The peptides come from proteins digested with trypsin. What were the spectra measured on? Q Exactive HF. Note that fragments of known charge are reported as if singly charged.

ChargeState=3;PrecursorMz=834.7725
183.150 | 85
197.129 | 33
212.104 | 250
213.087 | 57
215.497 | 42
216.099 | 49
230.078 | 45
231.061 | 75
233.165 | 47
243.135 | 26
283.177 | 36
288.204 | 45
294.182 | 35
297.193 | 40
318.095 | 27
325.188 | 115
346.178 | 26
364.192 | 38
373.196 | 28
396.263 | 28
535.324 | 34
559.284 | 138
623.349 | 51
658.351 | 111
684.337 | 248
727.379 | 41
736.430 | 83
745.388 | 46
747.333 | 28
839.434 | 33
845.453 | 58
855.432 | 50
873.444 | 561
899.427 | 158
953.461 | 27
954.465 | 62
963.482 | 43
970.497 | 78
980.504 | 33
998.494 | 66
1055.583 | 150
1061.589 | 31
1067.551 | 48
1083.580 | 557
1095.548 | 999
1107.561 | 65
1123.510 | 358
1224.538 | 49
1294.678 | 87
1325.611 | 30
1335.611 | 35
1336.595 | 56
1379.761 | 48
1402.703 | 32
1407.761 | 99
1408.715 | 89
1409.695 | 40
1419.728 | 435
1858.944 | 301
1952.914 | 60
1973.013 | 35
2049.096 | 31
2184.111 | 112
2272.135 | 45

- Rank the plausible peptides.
  RSSLDVSQPLPNIPVSQPNYYK
Assignment confidence: 99%
Not ruled out: -

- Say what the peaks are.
  int PV (197.129), int PN (212.104), int SQ (216.099), int LPN (325.188), b7-H2O++ (364.192), b7++ (373.196), int PLPNI (535.324), b5 (559.284), b6 (658.351), y5 (684.337), b7-H2O (727.379), b7 (745.388), a8 (845.453), b8-H2O (855.432), b8 (873.444), y7 (899.427), b9-NH3 (953.461), b9 (970.497), y8 (998.494), a10 (1055.583), b10 (1083.580), y9 (1095.548), b12 (1294.678), a13 (1379.761), y12-NH3 (1402.703), b13 (1407.761), y12 (1419.728)